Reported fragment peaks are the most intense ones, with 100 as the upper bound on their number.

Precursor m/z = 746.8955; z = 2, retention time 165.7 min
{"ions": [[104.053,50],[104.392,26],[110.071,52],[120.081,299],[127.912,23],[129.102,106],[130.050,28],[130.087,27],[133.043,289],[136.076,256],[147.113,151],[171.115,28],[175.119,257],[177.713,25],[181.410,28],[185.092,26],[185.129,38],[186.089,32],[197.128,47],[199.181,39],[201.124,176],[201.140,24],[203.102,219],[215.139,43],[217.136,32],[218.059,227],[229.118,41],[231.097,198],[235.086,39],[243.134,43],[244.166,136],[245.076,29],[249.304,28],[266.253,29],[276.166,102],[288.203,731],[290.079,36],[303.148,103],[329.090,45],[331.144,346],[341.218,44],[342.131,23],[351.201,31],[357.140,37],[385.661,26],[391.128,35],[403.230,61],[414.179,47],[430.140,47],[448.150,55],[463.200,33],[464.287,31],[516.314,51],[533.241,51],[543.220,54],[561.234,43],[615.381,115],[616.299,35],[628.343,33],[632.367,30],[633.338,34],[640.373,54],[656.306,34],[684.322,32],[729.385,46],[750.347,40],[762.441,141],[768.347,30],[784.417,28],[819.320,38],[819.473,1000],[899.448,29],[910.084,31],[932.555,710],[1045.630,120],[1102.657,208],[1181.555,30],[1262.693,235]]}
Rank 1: TEC[+57.0215]GLLGFVLDLR
Estimated confidence: 99%
Theoretical neutral mass: 1491.7756 Da
Mass error: +0.6 ppm
Bonds covered: 10 of 12
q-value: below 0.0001
Taxon: Mus musculus
Precursor neutral mass: 1491.776 Da
Order not fixed by the main ion series: T1-E2, G7-F8
Identified fragments: 819.473: y7, 288.203: y2, 932.555: y8, 331.144: C[+57.0215]GL internal, 120.081: imm(F), 133.043: imm(C(cam)), 175.119: y1, 1262.693: y11, 218.059: C[+57.0215]G internal, 203.102: a2, 1102.657: y10, 231.097: b2, 201.124: LD-28 internal, 1045.630: y9, 615.381: y5, 403.230: y3, 448.150: b4, 543.220: b5-18, 516.314: y4, 533.241: a5, 430.140: b4-18, 341.218: GLLG internal, 561.234: b5, 229.118: LD internal, 290.079: EC[+57.0215] internal, 391.128: b3, 656.306: b6-18, 171.115: GL internal

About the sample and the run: The sample derives from Mus musculus. Recorded for this sample: material: whole brain lysate immunoprecipitate; treatment: anti-Gαo IP, GTPγS; dose: 100 µM nucleotide; extract: gel plug in-gel tryptic digest. Proteins were cut into peptides with trypsin. The peptide ions were fragmented by HCD; the mass spectrometer was Q Exactive Plus.